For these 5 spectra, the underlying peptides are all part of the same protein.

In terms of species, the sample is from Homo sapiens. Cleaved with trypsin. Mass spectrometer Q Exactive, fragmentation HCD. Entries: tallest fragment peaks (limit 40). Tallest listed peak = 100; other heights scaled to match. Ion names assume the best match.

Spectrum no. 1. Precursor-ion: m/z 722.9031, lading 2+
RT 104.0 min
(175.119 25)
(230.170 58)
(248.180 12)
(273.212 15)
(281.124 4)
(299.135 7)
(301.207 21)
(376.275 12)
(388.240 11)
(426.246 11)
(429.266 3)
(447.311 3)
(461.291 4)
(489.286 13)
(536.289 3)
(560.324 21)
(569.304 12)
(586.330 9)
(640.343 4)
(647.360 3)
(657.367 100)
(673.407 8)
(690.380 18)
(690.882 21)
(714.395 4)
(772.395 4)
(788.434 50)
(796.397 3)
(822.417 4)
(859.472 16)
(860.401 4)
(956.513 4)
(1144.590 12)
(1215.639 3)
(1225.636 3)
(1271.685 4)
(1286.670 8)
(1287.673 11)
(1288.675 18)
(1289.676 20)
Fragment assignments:
mz,ion
175.119,y_1
586.330,y_5
657.367,y_6
772.395,y_7
1144.590,y_11
301.207,b_1
388.240,b_2
489.286,b_3
560.324,b_4
673.407,b_5
788.434,b_6
859.472,b_7
569.304,y_5-17
640.343,y_6-17
273.212,a_1
461.291,a_3
281.124,internal PSN-18
299.135,internal PSN
230.170,intact tag
Rank 1: (tmt)-ASTAIDAPSNLR (very high, 99%)

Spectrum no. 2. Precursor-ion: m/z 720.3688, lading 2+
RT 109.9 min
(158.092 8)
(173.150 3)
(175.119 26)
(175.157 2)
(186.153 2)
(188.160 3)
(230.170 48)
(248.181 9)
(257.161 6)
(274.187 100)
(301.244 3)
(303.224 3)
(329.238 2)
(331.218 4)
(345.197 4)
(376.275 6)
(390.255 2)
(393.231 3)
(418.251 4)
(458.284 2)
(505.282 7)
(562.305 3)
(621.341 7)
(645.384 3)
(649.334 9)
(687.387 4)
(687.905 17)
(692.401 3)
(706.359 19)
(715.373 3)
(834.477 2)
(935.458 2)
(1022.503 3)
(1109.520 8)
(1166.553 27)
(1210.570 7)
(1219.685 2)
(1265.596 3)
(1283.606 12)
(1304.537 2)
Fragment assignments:
mz,ion
175.119,y_1
274.187,y_2
935.458,y_9
1022.503,y_10
1109.520,y_11
331.218,b_1
418.251,b_2
505.282,b_3
562.305,b_4
649.334,b_5
706.359,b_6
1166.553,b_10
158.092,y_1-17
257.161,y_2-17
303.224,a_1
390.255,a_2
621.341,a_5
230.170,intact tag
Rank 1: (tmt)-TSSGSGPFTDVR (very high, 99%)

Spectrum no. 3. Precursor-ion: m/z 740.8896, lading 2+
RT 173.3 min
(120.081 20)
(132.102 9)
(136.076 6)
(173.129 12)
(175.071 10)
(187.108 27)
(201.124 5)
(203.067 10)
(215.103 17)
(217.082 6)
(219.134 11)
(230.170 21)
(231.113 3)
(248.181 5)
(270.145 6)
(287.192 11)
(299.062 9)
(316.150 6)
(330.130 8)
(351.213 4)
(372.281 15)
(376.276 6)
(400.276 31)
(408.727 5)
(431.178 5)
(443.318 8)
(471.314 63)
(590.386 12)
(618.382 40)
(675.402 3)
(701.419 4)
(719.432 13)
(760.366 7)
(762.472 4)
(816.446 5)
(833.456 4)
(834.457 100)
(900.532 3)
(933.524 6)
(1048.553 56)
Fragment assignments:
mz,ion
132.102,y_1
219.134,y_2
287.192,b_1
400.276,b_2
471.314,b_3
618.382,b_4
719.432,b_5
834.457,b_6
933.524,b_7
1048.553,b_8
201.124,y_2-18
316.150,y_3-18
701.419,b_5-18
816.446,b_6-18
372.281,a_2
443.318,a_3
590.386,a_4
175.071,internal DS-28
187.108,internal DV-28
203.067,internal DS
215.103,internal DV
217.082,internal TD
330.130,internal DVD
431.178,internal TDVD
120.081,immonium F
230.170,intact tag
Rank 1: (tmt)-GLAFTDVDVDSI (very high, 99%)

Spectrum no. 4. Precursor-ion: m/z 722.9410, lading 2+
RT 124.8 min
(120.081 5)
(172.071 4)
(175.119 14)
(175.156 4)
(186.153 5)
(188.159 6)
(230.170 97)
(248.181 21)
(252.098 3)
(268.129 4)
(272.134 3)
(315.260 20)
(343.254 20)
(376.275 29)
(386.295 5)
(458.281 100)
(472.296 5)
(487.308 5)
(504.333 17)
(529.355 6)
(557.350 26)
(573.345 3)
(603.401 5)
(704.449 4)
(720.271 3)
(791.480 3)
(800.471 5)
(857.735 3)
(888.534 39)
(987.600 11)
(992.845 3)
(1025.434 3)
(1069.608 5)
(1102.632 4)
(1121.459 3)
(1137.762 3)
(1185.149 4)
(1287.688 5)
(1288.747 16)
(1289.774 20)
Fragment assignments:
mz,ion
376.275,y_1
504.333,y_2
603.401,y_3
704.449,y_4
791.480,y_5
888.534,y_6
987.600,y_7
1102.632,y_8
343.254,b_1
458.281,b_2
557.350,b_3
1069.608,b_8
487.308,y_2-17
315.260,a_1
529.355,a_3
230.170,intact tag
Rank 1: (tmt)-LDVPSTVQK(tmt) (very high, 99%)

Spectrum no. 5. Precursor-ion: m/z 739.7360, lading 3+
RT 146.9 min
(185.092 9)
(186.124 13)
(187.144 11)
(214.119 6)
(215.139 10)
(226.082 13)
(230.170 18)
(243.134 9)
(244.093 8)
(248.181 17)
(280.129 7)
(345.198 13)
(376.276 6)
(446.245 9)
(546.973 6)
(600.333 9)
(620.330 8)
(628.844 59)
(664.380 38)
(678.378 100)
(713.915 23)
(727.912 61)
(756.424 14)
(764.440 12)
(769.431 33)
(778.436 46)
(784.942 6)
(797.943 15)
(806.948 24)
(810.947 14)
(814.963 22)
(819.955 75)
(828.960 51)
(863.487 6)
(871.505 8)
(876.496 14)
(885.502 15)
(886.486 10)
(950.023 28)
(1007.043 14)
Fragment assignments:
mz,ion
886.486,y_17^2
345.198,b_1
446.245,b_2
600.333,b_9^2
628.844,b_10^2
678.378,b_11^2
727.912,b_12^2
778.436,b_13^2
828.960,b_14^2
885.502,b_15^2
950.023,b_16^2
1007.043,b_17^2
620.330,b_10-17^2
769.431,b_13-18^2
819.955,b_14-18^2
876.496,b_15-18^2
186.124,internal NV-28
187.144,internal TL-28
214.119,internal NV
215.139,internal TL
226.082,internal EN-18
243.134,internal LE
244.093,internal EN
230.170,intact tag
Rank 1: (tmt)-DTLTSRPAQGVVTTLENVS (very high, 99%)

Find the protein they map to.
Fibronectin (FN1, P02751).